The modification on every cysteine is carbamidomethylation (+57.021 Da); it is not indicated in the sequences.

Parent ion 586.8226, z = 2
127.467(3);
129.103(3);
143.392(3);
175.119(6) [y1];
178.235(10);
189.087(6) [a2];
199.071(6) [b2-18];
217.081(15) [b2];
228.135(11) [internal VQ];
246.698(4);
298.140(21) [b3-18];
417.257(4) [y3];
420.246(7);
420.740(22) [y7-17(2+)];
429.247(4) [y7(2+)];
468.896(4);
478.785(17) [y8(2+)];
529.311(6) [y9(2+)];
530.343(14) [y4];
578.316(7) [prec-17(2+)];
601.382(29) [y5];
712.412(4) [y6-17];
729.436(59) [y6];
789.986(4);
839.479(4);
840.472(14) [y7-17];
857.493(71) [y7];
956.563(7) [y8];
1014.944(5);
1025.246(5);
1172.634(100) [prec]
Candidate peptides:
  DTVQQAINKR | 99%
PTMs: none | Calculated mass: 1171.6309 Da | Intensity explained: 89% | Bonds covered: 8 of 9 | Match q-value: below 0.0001 | Protein: Ribulose-phosphate 3-epimerase (LOC113500441, A0A7E5W8R5) | Precursor neutral mass: 1171.631 Da

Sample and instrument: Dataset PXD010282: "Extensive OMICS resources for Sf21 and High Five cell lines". Species listed for the study: Spodoptera frugiperda and Trichoplusia ni. Digested with trypsin. Note that fragments of known charge are reported as if singly charged.